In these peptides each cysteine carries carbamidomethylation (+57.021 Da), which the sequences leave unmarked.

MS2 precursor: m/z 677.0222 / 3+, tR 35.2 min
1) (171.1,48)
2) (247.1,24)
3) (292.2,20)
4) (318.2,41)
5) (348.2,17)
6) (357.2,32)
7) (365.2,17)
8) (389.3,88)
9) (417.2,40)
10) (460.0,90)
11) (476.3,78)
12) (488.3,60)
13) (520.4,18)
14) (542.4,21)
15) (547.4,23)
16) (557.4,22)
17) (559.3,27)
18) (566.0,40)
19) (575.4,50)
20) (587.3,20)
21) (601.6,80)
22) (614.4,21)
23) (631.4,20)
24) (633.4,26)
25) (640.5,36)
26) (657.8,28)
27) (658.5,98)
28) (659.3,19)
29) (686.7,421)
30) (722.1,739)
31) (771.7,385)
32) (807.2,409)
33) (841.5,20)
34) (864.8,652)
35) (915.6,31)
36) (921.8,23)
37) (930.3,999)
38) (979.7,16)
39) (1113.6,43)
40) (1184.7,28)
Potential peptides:
  AVMDAVAGIAPDRELPTFR: 99%
Modifications: none
Cleavages seen: 11 of 18
Annotated peaks: b2 (171.1); a4 (389.3); b4 (417.2); y7^2+ (460.0); b5 (488.3); y4 (520.4); b12-18^2+ (547.4); a6 (559.3); y9^2+ (566.0); b6 (587.3); y10^2+ (601.6); y5 (633.4); b7-18 (640.5); y12^2+ (686.7); y13^2+ (722.1); y14^2+ (771.7); y15^2+ (807.2); y16^2+ (864.8); y17^2+ (930.3); y9-17 (1113.6); y10-17 (1184.7)

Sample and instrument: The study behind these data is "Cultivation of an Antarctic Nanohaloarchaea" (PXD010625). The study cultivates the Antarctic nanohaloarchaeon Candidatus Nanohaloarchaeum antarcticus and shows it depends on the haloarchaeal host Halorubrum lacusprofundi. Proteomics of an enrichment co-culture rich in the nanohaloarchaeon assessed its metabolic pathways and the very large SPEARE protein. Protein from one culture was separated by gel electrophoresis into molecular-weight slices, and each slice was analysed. Experimental condition: run type: fraction series; organism: Candidatus Nanohaloarchaeum antarcticus with Halorubrum lacusprofundi (enrichment co-culture); material: cells (whole cell protein extract); extract: SDS-PAGE gel slice, in-gel trypsin digest; fraction: gel slice 175-315 kDa. Cleavage enzyme: trypsin. Mass spectrometer used: Orbitrap Fusion Lumos. Fragment m/z values are accurate only to about 0.5.